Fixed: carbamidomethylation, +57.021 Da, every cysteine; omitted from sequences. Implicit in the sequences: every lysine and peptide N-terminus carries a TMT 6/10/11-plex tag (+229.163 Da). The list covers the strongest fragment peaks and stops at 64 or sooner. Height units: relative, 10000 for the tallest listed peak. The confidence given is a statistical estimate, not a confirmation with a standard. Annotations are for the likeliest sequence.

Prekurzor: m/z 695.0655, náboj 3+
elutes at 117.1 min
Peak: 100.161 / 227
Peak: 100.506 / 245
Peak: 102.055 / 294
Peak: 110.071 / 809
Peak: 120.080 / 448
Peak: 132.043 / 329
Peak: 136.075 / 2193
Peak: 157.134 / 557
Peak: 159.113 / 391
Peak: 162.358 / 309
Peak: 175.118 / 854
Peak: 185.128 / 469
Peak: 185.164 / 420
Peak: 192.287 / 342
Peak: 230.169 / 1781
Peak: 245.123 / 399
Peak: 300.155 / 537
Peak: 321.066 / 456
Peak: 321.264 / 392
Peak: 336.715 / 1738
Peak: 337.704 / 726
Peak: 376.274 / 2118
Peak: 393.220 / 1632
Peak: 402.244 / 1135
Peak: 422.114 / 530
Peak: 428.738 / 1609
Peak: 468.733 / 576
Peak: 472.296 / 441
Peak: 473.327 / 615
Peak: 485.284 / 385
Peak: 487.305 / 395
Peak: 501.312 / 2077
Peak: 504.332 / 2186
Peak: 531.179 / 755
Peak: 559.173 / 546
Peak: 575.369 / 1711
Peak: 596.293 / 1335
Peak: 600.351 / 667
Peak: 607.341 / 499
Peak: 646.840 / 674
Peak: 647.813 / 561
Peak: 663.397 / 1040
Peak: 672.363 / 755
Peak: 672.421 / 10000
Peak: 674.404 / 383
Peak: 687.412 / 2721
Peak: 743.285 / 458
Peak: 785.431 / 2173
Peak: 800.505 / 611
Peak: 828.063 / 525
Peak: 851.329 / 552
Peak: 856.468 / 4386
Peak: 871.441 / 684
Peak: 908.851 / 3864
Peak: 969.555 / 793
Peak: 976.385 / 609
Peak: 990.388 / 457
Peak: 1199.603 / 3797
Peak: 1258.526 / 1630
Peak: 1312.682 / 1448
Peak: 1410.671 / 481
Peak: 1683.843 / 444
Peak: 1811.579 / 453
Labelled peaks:
| m/z | ion |
|---|---|
| 102.055 | Imm-E |
| 157.134 | internal-AI-CO |
| 185.128 | internal-AI |
| 230.169 | intact tag |
| 300.155 | internal-AID |
| 336.715 | y4++ |
| 376.274 | y1 |
| 472.296 | b2 |
| 487.305 | y2-NH3 |
| 504.332 | y2 |
| 575.369 | y3 |
| 600.351 | b3 |
| 672.421 | y4 |
| 785.431 | b5 |
| 856.468 | b6 |
| 969.555 | b7 |
| 1199.603 | b9 |
| 1312.682 | b10 |
Peptide call: LEQGQAIDDLVPAQK
Assignment confidence: 99%
PTMs: only the fixed ones | Bond coverage: 11 of 14 | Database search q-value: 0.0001 | Species: Felis catus | Residues the ladder does not order: L1-E2, G4-Q5

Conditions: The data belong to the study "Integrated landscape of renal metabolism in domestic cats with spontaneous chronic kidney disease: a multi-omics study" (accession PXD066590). Sample from Felis catus. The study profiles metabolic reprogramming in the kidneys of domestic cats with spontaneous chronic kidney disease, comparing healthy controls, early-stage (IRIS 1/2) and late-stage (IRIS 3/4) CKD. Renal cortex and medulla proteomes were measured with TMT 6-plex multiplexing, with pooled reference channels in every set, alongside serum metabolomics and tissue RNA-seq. Sample conditions: material: kidney medulla. Digestion enzyme: trypsin. The measurements were made on Orbitrap Fusion Lumos.